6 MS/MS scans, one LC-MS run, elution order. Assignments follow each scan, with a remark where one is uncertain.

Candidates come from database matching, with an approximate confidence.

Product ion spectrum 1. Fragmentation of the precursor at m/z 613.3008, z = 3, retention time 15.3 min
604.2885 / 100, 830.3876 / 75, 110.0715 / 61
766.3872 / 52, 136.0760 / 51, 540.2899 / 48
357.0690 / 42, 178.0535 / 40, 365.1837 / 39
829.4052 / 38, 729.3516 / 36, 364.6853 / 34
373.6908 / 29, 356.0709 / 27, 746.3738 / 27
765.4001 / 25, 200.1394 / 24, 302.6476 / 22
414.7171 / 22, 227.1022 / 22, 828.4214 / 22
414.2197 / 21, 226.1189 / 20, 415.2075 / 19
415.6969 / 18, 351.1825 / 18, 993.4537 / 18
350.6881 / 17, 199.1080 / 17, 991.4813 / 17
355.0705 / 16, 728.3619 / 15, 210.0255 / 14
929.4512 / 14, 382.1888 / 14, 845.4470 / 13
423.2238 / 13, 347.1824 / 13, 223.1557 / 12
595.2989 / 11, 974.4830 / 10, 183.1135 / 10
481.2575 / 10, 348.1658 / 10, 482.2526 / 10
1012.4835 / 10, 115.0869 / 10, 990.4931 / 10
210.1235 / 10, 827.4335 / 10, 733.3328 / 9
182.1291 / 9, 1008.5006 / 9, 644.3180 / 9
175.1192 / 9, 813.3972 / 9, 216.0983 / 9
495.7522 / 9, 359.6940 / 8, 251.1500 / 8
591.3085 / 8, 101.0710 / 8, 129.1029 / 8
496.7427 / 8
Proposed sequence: QVHPFHVYPQ(+0.98)PGM(+15.99)QR
ID confidence: strong
Mods: deamidation on Q10 and oxidation on M13; Backbone bonds with an ion: 6 of 14; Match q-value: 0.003; Neutral mass: 1836.881 Da; Order not shown by the fragments: Q1-H6, P11-Q14
Fragment matches:
604.2885 / 100 (y5), 830.3876 / 75 (y7), 110.0715 / 61 (Imm-H)
766.3872 / 52 (y7-CH4SO), 136.0760 / 51 (Imm-Y), 540.2899 / 48 (y5-CH4SO)
357.0690 / 42 (n/a), 178.0535 / 40 (n/a), 365.1837 / 39 (b6-NH3(2+))
829.4052 / 38 (n/a), 729.3516 / 36 (b6-NH3), 364.6853 / 34 (b6-H2O(2+))
373.6908 / 29 (b6(2+)), 356.0709 / 27 (n/a), 746.3738 / 27 (b6)
765.4001 / 25 (n/a), 200.1394 / 24 (a2), 302.6476 / 22 (y5(2+))
414.7171 / 22 (b7-NH3(2+)), 227.1022 / 22 (PQ(+0.98) internal), 828.4214 / 22 (b7-NH3)
414.2197 / 21 (b7-H2O(2+)), 226.1189 / 20 (n/a), 415.2075 / 19 (n/a)
415.6969 / 18 (y7(2+)), 351.1825 / 18 (n/a), 993.4537 / 18 (y8)
350.6881 / 17 (n/a), 199.1080 / 17 (PQ(+0.98)-CO internal), 991.4813 / 17 (b8-NH3)
355.0705 / 16 (n/a), 728.3619 / 15 (b6-H2O), 210.0255 / 14 (n/a)
929.4512 / 14 (y8-CH4SO), 382.1888 / 14 (HPF internal), 845.4470 / 13 (b7)
423.2238 / 13 (b7(2+)), 347.1824 / 13 (b3-H2O), 223.1557 / 12 (n/a)
595.2989 / 11 (n/a), 974.4830 / 10 (n/a), 183.1135 / 10 (n/a)
481.2575 / 10 (VHPF internal), 348.1658 / 10 (b3-NH3), 482.2526 / 10 (n/a)
1012.4835 / 10 (n/a), 115.0869 / 10 (n/a), 990.4931 / 10 (b8-H2O)
210.1235 / 10 (b2-H2O), 827.4335 / 10 (b7-H2O), 733.3328 / 9 (y6)
182.1291 / 9 (n/a), 1008.5006 / 9 (b8), 644.3180 / 9 (PFHVY internal)
175.1192 / 9 (y1), 813.3972 / 9 (n/a), 216.0983 / 9 (n/a)
495.7522 / 9 (b8-H2O(2+)), 359.6940 / 8 (n/a), 251.1500 / 8 (n/a)
591.3085 / 8 (b5-H2O), 101.0710 / 8 (a1), 129.1029 / 8 (n/a)
496.7427 / 8 (n/a)

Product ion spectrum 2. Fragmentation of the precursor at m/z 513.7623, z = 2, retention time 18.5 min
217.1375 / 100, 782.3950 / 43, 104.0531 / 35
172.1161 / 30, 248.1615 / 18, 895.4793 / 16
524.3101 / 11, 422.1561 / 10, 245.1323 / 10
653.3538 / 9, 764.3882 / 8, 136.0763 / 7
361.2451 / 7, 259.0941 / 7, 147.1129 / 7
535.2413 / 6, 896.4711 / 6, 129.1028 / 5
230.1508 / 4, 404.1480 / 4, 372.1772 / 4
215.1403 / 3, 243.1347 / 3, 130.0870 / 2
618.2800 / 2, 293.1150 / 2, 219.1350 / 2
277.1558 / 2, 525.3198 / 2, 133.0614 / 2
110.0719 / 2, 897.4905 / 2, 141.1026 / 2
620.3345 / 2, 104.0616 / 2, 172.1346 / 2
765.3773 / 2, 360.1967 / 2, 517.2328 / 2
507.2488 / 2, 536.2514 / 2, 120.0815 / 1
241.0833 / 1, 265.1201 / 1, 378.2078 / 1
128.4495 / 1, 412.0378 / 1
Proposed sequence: MIEEYLTK
ID confidence: very strong
Mods: none; Backbone bonds with an ion: 7 of 7; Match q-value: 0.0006; Neutral mass: 1025.510 Da; Peptide ends: one end was not made by the enzyme; Order not shown by the fragments: none
Fragment matches:
217.1375 / 100 (a2), 782.3950 / 43 (y6), 104.0531 / 35 (Imm-M)
172.1161 / 30 (n/a), 248.1615 / 18 (y2), 895.4793 / 16 (y7)
524.3101 / 11 (y4), 422.1561 / 10 (EEY internal), 245.1323 / 10 (b2)
653.3538 / 9 (y5), 764.3882 / 8 (y6-H2O), 136.0763 / 7 (Imm-Y)
361.2451 / 7 (y3), 259.0941 / 7 (EE internal), 147.1129 / 7 (y1)
535.2413 / 6 (IEEY internal), 896.4711 / 6 (n/a), 129.1028 / 5 (y1-H2O)
230.1508 / 4 (y2-H2O), 404.1480 / 4 (EEY-H2O internal), 372.1772 / 4 (IEE internal)
215.1403 / 3 (LT internal), 243.1347 / 3 (IE internal), 130.0870 / 2 (y1-NH3)
618.2800 / 2 (n/a), 293.1150 / 2 (EY internal), 219.1350 / 2 (n/a)
277.1558 / 2 (YL internal), 525.3198 / 2 (n/a), 133.0614 / 2 (n/a)
110.0719 / 2 (n/a), 897.4905 / 2 (n/a), 141.1026 / 2 (n/a)
620.3345 / 2 (n/a), 104.0616 / 2 (n/a), 172.1346 / 2 (n/a)
765.3773 / 2 (n/a), 360.1967 / 2 (n/a), 517.2328 / 2 (n/a)
507.2488 / 2 (EYLT internal), 536.2514 / 2 (n/a), 120.0815 / 1 (n/a)
241.0833 / 1 (EE-H2O internal), 265.1201 / 1 (EY-CO internal), 378.2078 / 1 (n/a)
128.4495 / 1 (n/a), 412.0378 / 1 (n/a)

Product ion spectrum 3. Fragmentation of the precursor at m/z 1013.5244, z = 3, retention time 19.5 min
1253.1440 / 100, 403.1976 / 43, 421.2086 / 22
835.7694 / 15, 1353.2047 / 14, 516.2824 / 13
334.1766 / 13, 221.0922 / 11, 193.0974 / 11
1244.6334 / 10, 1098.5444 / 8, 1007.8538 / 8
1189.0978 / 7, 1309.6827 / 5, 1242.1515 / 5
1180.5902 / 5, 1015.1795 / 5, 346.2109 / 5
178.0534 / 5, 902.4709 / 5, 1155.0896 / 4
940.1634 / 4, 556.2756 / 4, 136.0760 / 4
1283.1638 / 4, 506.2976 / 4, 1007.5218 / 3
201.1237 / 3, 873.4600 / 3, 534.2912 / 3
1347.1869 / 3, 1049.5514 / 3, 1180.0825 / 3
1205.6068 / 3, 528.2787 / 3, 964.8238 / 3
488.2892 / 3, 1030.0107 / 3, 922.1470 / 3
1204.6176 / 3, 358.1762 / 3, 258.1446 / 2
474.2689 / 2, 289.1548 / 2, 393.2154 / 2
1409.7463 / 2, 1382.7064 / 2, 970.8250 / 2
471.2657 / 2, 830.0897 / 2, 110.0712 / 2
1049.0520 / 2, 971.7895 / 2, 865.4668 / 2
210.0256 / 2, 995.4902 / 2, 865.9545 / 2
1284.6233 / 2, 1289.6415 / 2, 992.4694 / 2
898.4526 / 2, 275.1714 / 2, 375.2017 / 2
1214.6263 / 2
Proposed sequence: GYISIPVIHEQNVTRPAAQPSFHQAQK and a sodium ion in place of a proton (+21.982 Da), position not fixed by the fragments
ID confidence: strong
Neutral mass: 3037.551 Da
Fragment matches:
1253.1440 / 100 (y22(2+)), 403.1976 / 43 (b4-H2O), 421.2086 / 22 (b4)
835.7694 / 15 (n/a), 1353.2047 / 14 (y24(2+)), 516.2824 / 13 (b5-H2O)
334.1766 / 13 (b3), 221.0922 / 11 (b2), 193.0974 / 11 (a2)
1244.6334 / 10 (y22-NH3(2+)), 1098.5444 / 8 (y19(2+)), 1007.8538 / 8 (parent-NH3(3+))
1189.0978 / 7 (n/a), 1309.6827 / 5 (y12), 1242.1515 / 5 (n/a)
1180.5902 / 5 (n/a), 1015.1795 / 5 (n/a), 346.2109 / 5 (y3)
178.0534 / 5 (n/a), 902.4709 / 5 (y24(3+)), 1155.0896 / 4 (y20(2+))
940.1634 / 4 (y25(3+)), 556.2756 / 4 (n/a), 136.0760 / 4 (Imm-Y)
1283.1638 / 4 (b23(2+)), 506.2976 / 4 (a5), 1007.5218 / 3 (parent-H2O(3+))
201.1237 / 3 (IS internal), 873.4600 / 3 (n/a), 534.2912 / 3 (b5)
1347.1869 / 3 (b24(2+)), 1049.5514 / 3 (b19(2+)+i), 1180.0825 / 3 (n/a)
1205.6068 / 3 (b22-H2O(2+)), 528.2787 / 3 (n/a), 964.8238 / 3 (n/a)
488.2892 / 3 (n/a), 1030.0107 / 3 (y18(2+)), 922.1470 / 3 (n/a)
1204.6176 / 3 (y21(2+)), 358.1762 / 3 (n/a), 258.1446 / 2 (y2-NH3)
474.2689 / 2 (y4), 289.1548 / 2 (n/a), 393.2154 / 2 (a4)
1409.7463 / 2 (y25(2+)), 1382.7064 / 2 (b25(2+)), 970.8250 / 2 (n/a)
471.2657 / 2 (NVTR internal), 830.0897 / 2 (n/a), 110.0712 / 2 (Imm-H)
1049.0520 / 2 (b19(2+)), 971.7895 / 2 (n/a), 865.4668 / 2 (b15(2+))
210.0256 / 2 (n/a), 995.4902 / 2 (n/a), 865.9545 / 2 (n/a)
1284.6233 / 2 (n/a), 1289.6415 / 2 (n/a), 992.4694 / 2 (n/a)
898.4526 / 2 (n/a), 275.1714 / 2 (y2), 375.2017 / 2 (n/a)
1214.6263 / 2 (b22(2+))

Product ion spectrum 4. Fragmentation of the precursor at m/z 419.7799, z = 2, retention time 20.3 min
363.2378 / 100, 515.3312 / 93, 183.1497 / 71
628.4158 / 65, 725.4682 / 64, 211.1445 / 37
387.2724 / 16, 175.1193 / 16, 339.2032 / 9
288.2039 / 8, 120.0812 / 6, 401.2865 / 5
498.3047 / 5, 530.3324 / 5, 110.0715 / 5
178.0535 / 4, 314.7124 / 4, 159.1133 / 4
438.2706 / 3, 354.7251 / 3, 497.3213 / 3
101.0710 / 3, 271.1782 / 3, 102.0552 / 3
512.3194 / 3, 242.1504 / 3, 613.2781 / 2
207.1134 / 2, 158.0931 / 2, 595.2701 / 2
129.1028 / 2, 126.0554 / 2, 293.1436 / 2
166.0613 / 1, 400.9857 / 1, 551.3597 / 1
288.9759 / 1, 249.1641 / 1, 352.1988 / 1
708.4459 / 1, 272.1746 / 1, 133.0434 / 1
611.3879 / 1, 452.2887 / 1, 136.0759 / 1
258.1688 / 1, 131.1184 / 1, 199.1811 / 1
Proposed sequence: IPIQVIR
ID confidence: very strong
Mods: none; Backbone bonds with an ion: 6 of 6; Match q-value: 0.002; Neutral mass: 837.545 Da; Peptide ends: one end was not made by the enzyme; Order not shown by the fragments: none
Fragment matches:
363.2378 / 100 (y6(2+)), 515.3312 / 93 (y4), 183.1497 / 71 (a2)
628.4158 / 65 (y5), 725.4682 / 64 (y6), 211.1445 / 37 (b2)
387.2724 / 16 (y3), 175.1193 / 16 (y1), 339.2032 / 9 (PIQ internal)
288.2039 / 8 (y2), 120.0812 / 6 (n/a), 401.2865 / 5 (n/a)
498.3047 / 5 (y4-NH3), 530.3324 / 5 (n/a), 110.0715 / 5 (n/a)
178.0535 / 4 (n/a), 314.7124 / 4 (y5(2+)), 159.1133 / 4 (n/a)
438.2706 / 3 (PIQV internal), 354.7251 / 3 (y6-NH3(2+)), 497.3213 / 3 (y4-H2O)
101.0710 / 3 (Imm-Q), 271.1782 / 3 (y2-NH3), 102.0552 / 3 (n/a)
512.3194 / 3 (n/a), 242.1504 / 3 (IQ internal), 613.2781 / 2 (n/a)
207.1134 / 2 (n/a), 158.0931 / 2 (y1-NH3), 595.2701 / 2 (n/a)
129.1028 / 2 (n/a), 126.0554 / 2 (n/a), 293.1436 / 2 (n/a)
166.0613 / 1 (n/a), 400.9857 / 1 (n/a), 551.3597 / 1 (b5)
288.9759 / 1 (n/a), 249.1641 / 1 (n/a), 352.1988 / 1 (n/a)
708.4459 / 1 (y6-NH3), 272.1746 / 1 (n/a), 133.0434 / 1 (n/a)
611.3879 / 1 (y5-NH3), 452.2887 / 1 (b4), 136.0759 / 1 (n/a)
258.1688 / 1 (y4(2+)), 131.1184 / 1 (n/a), 199.1811 / 1 (n/a)

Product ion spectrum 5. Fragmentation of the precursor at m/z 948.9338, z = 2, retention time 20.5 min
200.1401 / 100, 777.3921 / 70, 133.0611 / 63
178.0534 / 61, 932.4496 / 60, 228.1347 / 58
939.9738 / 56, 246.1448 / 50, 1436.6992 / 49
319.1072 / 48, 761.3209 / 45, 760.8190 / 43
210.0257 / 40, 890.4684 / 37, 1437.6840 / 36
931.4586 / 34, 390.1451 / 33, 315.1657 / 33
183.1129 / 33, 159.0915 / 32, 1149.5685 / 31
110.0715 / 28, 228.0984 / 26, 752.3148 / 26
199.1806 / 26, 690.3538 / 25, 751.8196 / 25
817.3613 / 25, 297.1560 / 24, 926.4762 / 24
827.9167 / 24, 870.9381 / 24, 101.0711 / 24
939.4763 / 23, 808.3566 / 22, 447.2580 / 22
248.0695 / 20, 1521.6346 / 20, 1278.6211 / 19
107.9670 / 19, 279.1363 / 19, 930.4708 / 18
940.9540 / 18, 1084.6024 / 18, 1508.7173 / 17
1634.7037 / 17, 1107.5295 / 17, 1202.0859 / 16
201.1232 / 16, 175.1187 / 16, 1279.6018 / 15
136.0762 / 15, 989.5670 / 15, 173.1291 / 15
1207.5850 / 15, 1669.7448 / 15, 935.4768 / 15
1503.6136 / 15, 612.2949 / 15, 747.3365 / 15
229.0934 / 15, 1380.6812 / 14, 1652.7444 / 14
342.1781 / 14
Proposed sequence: SC(+57.02)AAAGTEC(+71.04)LISGWGNTK
ID confidence: very weak
Neutral mass: 1895.853 Da
Fragment matches:
200.1401 / 100 (n/a), 777.3921 / 70 (n/a), 133.0611 / 63 (n/a)
178.0534 / 61 (n/a), 932.4496 / 60 (n/a), 228.1347 / 58 (n/a)
939.9738 / 56 (n/a), 246.1448 / 50 (n/a), 1436.6992 / 49 (y13)
319.1072 / 48 (b3), 761.3209 / 45 (n/a), 760.8190 / 43 (n/a)
210.0257 / 40 (n/a), 890.4684 / 37 (n/a), 1437.6840 / 36 (n/a)
931.4586 / 34 (n/a), 390.1451 / 33 (b4), 315.1657 / 33 (n/a)
183.1129 / 33 (n/a), 159.0915 / 32 (Imm-W), 1149.5685 / 31 (y10)
110.0715 / 28 (n/a), 228.0984 / 26 (n/a), 752.3148 / 26 (n/a)
199.1806 / 26 (n/a), 690.3538 / 25 (n/a), 751.8196 / 25 (n/a)
817.3613 / 25 (n/a), 297.1560 / 24 (n/a), 926.4762 / 24 (n/a)
827.9167 / 24 (n/a), 870.9381 / 24 (n/a), 101.0711 / 24 (n/a)
939.4763 / 23 (n/a), 808.3566 / 22 (n/a), 447.2580 / 22 (n/a)
248.0695 / 20 (b2), 1521.6346 / 20 (n/a), 1278.6211 / 19 (y11)
107.9670 / 19 (n/a), 279.1363 / 19 (n/a), 930.4708 / 18 (n/a)
940.9540 / 18 (n/a), 1084.6024 / 18 (n/a), 1508.7173 / 17 (n/a)
1634.7037 / 17 (n/a), 1107.5295 / 17 (n/a), 1202.0859 / 16 (n/a)
201.1232 / 16 (n/a), 175.1187 / 16 (n/a), 1279.6018 / 15 (n/a)
136.0762 / 15 (n/a), 989.5670 / 15 (n/a), 173.1291 / 15 (n/a)
1207.5850 / 15 (n/a), 1669.7448 / 15 (n/a), 935.4768 / 15 (n/a)
1503.6136 / 15 (n/a), 612.2949 / 15 (n/a), 747.3365 / 15 (n/a)
229.0934 / 15 (n/a), 1380.6812 / 14 (n/a), 1652.7444 / 14 (n/a)
342.1781 / 14 (n/a)

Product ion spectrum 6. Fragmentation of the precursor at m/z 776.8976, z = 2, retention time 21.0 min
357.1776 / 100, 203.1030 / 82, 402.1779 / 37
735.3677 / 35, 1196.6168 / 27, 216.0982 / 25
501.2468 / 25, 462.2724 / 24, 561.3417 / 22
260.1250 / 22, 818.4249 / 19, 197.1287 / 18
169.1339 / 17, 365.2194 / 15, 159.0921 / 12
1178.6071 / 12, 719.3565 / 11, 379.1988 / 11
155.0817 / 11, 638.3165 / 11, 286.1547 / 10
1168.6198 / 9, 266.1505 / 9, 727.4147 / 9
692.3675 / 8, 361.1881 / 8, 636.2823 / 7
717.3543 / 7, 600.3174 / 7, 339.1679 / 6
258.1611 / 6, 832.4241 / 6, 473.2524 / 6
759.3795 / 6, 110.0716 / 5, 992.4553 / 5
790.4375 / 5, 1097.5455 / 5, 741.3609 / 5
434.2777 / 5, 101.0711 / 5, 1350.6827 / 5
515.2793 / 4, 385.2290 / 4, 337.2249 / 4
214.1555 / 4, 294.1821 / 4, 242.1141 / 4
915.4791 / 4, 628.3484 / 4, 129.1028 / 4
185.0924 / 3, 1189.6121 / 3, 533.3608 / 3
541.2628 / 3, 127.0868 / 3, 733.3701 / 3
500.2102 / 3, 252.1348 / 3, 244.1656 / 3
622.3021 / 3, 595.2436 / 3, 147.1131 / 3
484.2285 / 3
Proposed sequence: VPPAPVPC(+57.02)PPPSPGPS
ID confidence: very strong
Mods: carbamidomethylation on C8; Backbone bonds with an ion: 11 of 15; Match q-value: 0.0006; Neutral mass: 1551.781 Da; Peptide ends: one end was not made by the enzyme; Order not shown by the fragments: V1-P2, P7-C8, P11-S12, P15-S16
Fragment matches:
357.1776 / 100 (y4), 203.1030 / 82 (y2), 402.1779 / 37 (n/a)
735.3677 / 35 (y8), 1196.6168 / 27 (b12), 216.0982 / 25 (n/a)
501.2468 / 25 (n/a), 462.2724 / 24 (b5), 561.3417 / 22 (b6)
260.1250 / 22 (y3), 818.4249 / 19 (b8), 197.1287 / 18 (b2)
169.1339 / 17 (a2), 365.2194 / 15 (b4), 159.0921 / 12 (n/a)
1178.6071 / 12 (b12-H2O), 719.3565 / 11 (n/a), 379.1988 / 11 (PPPS internal)
155.0817 / 11 (PG internal), 638.3165 / 11 (y7), 286.1547 / 10 (n/a)
1168.6198 / 9 (a12), 266.1505 / 9 (PPA internal), 727.4147 / 9 (n/a)
692.3675 / 8 (n/a), 361.1881 / 8 (n/a), 636.2823 / 7 (PC(+57.02)PPPS internal)
717.3543 / 7 (y8-H2O), 600.3174 / 7 (n/a), 339.1679 / 6 (y4-H2O)
258.1611 / 6 (n/a), 832.4241 / 6 (n/a), 473.2524 / 6 (n/a)
759.3795 / 6 (n/a), 110.0716 / 5 (n/a), 992.4553 / 5 (y10)
790.4375 / 5 (n/a), 1097.5455 / 5 (n/a), 741.3609 / 5 (n/a)
434.2777 / 5 (a5), 101.0711 / 5 (n/a), 1350.6827 / 5 (b14)
515.2793 / 4 (n/a), 385.2290 / 4 (n/a), 337.2249 / 4 (a4)
214.1555 / 4 (n/a), 294.1821 / 4 (b3), 242.1141 / 4 (y3-H2O)
915.4791 / 4 (b9), 628.3484 / 4 (n/a), 129.1028 / 4 (n/a)
185.0924 / 3 (y2-H2O), 1189.6121 / 3 (n/a), 533.3608 / 3 (n/a)
541.2628 / 3 (y6), 127.0868 / 3 (PG-CO internal), 733.3701 / 3 (n/a)
500.2102 / 3 (n/a), 252.1348 / 3 (PGP internal), 244.1656 / 3 (n/a)
622.3021 / 3 (PAPVPC(+57.02) internal), 595.2436 / 3 (n/a), 147.1131 / 3 (n/a)
484.2285 / 3 (n/a)

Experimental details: Sample source (organism): Homo sapiens. Sample conditions: strain: HEK293; material: cells; genotype: BAG3-FLAG + CaMKIIβ(D-S)-Myc overexpression; extract: anti-FLAG immunoprecipitate, BAG3 gel band, trypsin digest. Digestion enzyme: trypsin. The mass spectrometer used was Q Exactive, with HCD as the fragmentation method.